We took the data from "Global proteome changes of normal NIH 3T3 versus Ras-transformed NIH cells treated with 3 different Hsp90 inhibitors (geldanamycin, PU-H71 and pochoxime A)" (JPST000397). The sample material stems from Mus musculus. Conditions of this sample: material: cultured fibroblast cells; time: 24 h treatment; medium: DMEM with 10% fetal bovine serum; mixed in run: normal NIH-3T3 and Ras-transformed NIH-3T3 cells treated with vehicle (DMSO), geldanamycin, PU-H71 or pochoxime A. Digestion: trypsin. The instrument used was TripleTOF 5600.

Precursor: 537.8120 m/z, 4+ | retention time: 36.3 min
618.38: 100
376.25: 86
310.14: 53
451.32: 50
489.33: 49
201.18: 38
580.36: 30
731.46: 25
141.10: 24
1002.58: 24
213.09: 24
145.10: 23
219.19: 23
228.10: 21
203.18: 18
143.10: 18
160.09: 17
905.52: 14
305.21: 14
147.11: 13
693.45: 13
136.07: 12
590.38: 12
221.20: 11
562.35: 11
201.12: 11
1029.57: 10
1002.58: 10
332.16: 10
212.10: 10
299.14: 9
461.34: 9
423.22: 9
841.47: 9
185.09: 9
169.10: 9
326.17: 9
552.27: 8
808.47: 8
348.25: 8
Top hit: (+304.21)-ALELSGTAVPPDLEK(+304.21) - 99%
Mods: an iTRAQ 8-plex tag on the N-terminus and an iTRAQ 8-plex tag on K15
Formula: C82[13C]14H162N22[15N]2O30
Calculated monoisotopic mass: 2147.2299 Da
Precursor mass error: -5.1 ppm
Matched intensity: 68%
Backbone bonds with an ion: 10 of 14
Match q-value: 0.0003
Organism: Mus musculus
Residues whose order the peaks leave open: S5-V9
Fragment assignments: 185.09 PD-CO internal, 201.12 LS internal, 213.09 PD internal, 305.21 whole tag, 310.14 PPD internal, 326.17 PDL internal, 348.25 a1, 376.25 b1, 423.22 PPDL internal, 451.32 y1, 461.34 a2, 489.33 b2, 552.27 PPDLE internal, 562.35 y2-H2O, 580.36 y2, 590.38 a3, 618.38 b3, 693.45 y3, 731.46 b4, 808.47 y4, 905.52 y5, 1002.58 y6, 1029.57 b8-H2O